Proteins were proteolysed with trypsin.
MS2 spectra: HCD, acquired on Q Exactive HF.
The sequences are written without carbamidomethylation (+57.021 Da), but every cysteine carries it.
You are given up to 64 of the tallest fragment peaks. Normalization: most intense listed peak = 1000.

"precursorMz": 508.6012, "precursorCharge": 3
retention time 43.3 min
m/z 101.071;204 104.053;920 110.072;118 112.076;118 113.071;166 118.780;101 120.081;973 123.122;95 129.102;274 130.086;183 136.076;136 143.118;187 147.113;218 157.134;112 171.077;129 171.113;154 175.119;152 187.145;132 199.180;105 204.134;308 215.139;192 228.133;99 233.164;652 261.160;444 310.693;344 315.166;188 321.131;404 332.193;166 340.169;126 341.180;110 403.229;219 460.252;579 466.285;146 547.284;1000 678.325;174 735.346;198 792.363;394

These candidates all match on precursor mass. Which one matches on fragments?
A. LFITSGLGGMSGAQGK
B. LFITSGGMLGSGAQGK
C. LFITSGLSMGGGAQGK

LFITSGLGGMSGAQGK, choice A.

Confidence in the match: secure, 99%
Fragment assignments:
- 101.071: imm. Q
- 104.053: imm. M
- 120.081: imm. F
- 129.102: y(1)-H2O
- 130.086: y(1)-NH3
- 143.118: int. GL-CO
- 147.113: y(1)
- 171.113: int. GL
- 187.145: int. IT-CO
- 204.134: y(2)
- 215.139: int. IT
- 228.133: int. GLG
- 233.164: a(2)
- 261.160: b(2)
- 315.166: y(3)-NH3
- 332.193: y(3)
- 403.229: y(4)
- 460.252: y(5)
- 547.284: y(6)
- 678.325: y(7)
- 735.346: y(8)
- 792.363: y(9)